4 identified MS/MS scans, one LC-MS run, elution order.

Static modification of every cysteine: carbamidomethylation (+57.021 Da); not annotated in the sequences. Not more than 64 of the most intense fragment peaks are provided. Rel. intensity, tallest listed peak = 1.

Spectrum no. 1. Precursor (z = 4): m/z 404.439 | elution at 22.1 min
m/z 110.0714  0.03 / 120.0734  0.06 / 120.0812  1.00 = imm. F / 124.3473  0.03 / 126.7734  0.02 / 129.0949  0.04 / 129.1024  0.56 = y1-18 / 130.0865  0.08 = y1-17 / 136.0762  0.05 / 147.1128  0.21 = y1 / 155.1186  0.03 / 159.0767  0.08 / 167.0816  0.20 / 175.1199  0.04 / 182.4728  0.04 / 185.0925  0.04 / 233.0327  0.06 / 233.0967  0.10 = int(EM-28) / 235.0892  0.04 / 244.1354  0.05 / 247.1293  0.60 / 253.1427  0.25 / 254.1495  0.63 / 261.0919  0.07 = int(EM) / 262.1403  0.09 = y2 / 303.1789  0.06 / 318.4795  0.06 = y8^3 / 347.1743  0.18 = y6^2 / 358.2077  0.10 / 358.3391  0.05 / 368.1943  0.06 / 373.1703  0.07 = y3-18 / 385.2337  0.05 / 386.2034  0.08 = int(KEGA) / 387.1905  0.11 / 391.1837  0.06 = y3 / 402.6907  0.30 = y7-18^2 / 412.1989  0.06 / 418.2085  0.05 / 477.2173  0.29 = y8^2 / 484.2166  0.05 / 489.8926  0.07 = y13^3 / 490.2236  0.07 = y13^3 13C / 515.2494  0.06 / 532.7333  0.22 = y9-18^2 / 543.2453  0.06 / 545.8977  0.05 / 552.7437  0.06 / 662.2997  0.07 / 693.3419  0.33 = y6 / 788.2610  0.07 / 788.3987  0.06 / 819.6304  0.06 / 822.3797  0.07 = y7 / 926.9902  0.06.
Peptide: FKEGAEMESSKEDK
Conf.: firm, 99%
Competing matches: none found
Share of listed intensity explained: 53%

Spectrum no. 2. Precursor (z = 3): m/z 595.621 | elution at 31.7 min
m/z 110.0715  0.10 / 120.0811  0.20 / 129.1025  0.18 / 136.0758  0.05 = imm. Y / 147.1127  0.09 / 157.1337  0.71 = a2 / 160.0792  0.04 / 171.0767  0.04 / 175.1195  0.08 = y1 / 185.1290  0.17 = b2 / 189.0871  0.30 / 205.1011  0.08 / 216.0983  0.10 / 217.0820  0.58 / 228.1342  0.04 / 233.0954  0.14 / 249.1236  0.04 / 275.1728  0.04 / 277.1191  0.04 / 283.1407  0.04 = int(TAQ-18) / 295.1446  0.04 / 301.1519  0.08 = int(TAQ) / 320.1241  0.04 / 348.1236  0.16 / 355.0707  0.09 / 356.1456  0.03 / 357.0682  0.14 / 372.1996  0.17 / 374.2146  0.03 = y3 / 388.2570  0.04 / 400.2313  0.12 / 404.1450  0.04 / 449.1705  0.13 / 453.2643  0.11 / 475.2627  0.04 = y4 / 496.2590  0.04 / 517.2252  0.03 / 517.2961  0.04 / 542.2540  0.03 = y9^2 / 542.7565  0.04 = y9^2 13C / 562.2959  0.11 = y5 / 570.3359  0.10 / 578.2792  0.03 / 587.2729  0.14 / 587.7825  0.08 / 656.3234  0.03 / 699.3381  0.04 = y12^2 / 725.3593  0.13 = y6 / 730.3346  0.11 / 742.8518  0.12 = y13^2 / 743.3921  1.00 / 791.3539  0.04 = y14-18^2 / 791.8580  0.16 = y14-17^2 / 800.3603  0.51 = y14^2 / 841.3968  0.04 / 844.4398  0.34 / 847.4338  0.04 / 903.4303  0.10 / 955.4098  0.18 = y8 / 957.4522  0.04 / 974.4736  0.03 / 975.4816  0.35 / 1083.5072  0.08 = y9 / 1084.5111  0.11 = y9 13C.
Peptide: AIDSSNLKDDYSTAQR isolated at M+1
Conf.: good, 90%
Competing matches: none found
Share of listed intensity explained: 33%

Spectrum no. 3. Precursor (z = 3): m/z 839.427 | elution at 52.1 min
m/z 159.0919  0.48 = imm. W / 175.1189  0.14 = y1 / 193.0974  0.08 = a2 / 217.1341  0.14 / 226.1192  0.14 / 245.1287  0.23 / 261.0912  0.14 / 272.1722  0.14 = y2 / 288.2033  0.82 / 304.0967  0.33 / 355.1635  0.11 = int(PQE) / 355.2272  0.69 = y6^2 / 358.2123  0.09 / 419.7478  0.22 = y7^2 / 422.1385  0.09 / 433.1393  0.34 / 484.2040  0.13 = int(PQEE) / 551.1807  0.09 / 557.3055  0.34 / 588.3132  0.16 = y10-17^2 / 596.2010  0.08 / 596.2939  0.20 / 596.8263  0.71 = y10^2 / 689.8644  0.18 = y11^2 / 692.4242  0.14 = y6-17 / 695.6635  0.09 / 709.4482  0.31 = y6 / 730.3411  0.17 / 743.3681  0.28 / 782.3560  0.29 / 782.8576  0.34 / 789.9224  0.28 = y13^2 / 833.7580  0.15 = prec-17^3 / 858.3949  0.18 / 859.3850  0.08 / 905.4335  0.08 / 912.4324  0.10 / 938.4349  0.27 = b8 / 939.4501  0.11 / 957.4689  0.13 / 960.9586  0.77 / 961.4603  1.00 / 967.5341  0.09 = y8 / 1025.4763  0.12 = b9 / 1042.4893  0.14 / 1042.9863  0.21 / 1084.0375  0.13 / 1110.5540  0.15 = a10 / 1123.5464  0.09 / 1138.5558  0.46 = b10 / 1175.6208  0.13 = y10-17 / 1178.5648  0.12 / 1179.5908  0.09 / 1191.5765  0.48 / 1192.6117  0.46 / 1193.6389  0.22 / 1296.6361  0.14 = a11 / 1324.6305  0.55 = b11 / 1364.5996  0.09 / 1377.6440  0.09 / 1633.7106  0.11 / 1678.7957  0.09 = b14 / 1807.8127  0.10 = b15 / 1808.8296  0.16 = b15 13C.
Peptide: GYLAFRDDSIWPQEEPAIRPR
Conf.: good, 90%
Competing matches: none found
Share of listed intensity explained: 41%

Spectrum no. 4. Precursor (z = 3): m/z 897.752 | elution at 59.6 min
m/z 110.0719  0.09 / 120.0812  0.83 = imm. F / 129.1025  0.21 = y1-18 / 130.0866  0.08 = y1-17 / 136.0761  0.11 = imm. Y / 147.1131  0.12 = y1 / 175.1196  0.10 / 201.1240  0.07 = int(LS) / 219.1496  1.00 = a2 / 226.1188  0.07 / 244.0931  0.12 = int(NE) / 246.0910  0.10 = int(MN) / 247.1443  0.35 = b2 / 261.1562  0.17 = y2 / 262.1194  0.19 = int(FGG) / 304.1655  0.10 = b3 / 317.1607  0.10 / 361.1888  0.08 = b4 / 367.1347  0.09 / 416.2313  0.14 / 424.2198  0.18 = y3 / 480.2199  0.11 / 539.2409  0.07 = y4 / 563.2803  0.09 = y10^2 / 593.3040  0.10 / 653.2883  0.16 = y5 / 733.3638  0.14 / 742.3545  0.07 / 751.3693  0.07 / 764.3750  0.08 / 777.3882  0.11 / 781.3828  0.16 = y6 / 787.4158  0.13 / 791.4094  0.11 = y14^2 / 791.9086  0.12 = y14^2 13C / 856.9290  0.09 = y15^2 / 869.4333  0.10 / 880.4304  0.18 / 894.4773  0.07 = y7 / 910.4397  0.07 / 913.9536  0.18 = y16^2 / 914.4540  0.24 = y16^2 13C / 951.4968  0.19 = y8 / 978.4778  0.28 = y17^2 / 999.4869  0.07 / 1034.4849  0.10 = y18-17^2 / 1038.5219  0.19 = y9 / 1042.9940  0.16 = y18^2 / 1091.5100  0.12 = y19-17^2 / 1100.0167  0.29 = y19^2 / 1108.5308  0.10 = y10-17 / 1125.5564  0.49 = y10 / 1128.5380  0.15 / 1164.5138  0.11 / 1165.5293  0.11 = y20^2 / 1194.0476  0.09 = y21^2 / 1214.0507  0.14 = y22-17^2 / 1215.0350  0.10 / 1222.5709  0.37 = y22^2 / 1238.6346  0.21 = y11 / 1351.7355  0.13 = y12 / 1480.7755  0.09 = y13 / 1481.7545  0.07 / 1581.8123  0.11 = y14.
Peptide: VFGGMNEENMTELLSSGLKNDYNK isolated at M+1
Conf.: good, 90%
Competing matches: none found
Share of listed intensity explained: 78%

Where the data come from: The analysed material came from Homo sapiens. Peptides were produced with trypsin as the protease. Acquired with HCD fragmentation.